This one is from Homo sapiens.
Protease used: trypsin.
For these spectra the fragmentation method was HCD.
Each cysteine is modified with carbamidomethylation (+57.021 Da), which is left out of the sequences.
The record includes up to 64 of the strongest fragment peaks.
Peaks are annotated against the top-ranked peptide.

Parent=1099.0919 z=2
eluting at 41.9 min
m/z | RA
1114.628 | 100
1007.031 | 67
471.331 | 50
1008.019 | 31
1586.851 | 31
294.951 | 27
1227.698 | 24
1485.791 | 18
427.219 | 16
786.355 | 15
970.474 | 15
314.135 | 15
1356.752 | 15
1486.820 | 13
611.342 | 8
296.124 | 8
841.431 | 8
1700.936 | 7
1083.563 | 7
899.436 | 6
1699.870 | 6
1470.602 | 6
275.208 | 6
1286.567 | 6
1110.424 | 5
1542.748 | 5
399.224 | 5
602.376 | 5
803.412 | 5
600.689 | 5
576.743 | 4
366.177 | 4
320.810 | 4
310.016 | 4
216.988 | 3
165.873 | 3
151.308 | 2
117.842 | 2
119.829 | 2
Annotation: 275.208 [y2], 296.124 [int. PSE-H2O], 314.135 [int. PSE], 427.219 [int. PSEI], 471.331 [y4], 602.376 [y5], 611.342 [b6], 841.431 [b8], 970.474 [b9], 1007.031 [y18 2+], 1083.563 [b10], 1114.628 [y10], 1227.698 [y11], 1356.752 [y12], 1485.791 [y13], 1586.851 [y14]
Best candidate: LAPSEITEELPSSQLMPVKK
Reliability: 0.90
Molecular formula: C97H165N23O32S
Error: -0.9 ppm
Intensity explained: 70%
Protein's organism: Homo sapiens
Measured neutral mass: 2196.169 Da